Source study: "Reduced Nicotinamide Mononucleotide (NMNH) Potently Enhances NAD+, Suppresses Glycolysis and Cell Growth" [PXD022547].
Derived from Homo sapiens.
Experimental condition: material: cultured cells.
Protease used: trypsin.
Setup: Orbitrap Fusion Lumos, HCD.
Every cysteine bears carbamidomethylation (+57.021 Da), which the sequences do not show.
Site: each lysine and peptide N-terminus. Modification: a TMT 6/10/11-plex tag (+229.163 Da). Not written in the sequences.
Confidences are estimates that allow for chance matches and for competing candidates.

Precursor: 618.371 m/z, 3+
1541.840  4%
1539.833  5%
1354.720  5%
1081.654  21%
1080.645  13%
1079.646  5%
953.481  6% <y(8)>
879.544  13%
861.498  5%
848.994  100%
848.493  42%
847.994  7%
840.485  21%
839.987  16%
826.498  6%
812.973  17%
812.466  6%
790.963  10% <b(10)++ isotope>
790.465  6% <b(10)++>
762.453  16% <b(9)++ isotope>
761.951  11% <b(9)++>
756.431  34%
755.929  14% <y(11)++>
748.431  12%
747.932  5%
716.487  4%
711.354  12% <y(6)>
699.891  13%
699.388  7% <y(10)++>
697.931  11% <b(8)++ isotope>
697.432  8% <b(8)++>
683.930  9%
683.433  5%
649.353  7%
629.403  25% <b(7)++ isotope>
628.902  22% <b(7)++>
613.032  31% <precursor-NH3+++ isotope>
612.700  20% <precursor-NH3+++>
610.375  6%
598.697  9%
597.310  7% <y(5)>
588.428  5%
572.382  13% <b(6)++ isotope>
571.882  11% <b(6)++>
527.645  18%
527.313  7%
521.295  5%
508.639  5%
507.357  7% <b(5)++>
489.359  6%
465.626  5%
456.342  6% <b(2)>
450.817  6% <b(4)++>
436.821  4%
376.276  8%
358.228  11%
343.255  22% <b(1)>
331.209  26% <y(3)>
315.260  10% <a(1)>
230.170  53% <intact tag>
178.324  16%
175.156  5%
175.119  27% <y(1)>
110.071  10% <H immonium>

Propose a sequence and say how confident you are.
IISKIENHEGVR
ID confidence: 99%